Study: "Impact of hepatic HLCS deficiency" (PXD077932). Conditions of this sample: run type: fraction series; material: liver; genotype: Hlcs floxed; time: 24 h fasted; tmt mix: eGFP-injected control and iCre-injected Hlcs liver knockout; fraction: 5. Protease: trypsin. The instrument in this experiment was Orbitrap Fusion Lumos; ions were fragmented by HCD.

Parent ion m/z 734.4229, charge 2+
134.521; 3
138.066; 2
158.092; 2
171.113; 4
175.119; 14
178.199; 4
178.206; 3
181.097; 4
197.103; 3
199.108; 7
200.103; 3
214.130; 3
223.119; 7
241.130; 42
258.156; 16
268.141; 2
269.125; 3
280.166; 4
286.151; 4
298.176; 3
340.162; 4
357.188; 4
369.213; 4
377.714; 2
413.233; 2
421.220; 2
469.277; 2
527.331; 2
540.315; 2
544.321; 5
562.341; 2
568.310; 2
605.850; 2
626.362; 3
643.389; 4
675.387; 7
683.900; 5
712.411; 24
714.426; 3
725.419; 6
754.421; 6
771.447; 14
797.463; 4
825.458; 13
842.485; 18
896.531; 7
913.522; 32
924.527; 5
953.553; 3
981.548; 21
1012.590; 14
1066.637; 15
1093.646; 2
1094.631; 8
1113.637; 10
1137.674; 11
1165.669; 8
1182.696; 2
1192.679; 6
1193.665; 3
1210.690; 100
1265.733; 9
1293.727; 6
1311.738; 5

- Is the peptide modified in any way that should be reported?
  None to report.

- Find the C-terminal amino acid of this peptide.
  R = arginine.

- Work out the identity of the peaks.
  - y1, 175.119
- y5, 544.321
- y6, 643.389
- y7, 714.426
- y8, 771.447
- y9, 842.485
- y10, 913.522
- y11, 1012.590
- y12, 1113.637
- y13, 1210.690
- y13^2, 605.850
- y14^2, 683.900
- b2, 258.156
- b6, 626.362
- b8, 754.421
- b8^2, 377.714
- b9, 825.458
- b9^2, 413.233
- b10, 924.527
- b11, 981.548
- b12, 1094.631
- b13, 1165.669
- b14, 1293.727
- y1-17, 158.092
- y2-17, 286.151
- y3-17, 357.188
- y13-18, 1192.679
- y13-17, 1193.665
- y14-17^2, 675.387
- b2-17, 241.130
- a9, 797.463
- a10, 896.531
- a11, 953.553
- a12, 1066.637
- a13, 1137.674
- a14, 1265.733
- prec-18^2, 725.419
- internal VA, 171.113
- internal PT-18, 181.097
- internal PT, 199.108
- internal AQ, 200.103
- internal PTV-18, 280.166
- internal PTV, 298.176
- internal PTVA, 369.213

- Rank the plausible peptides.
    TRPTVAAGAVGLAQR: very strong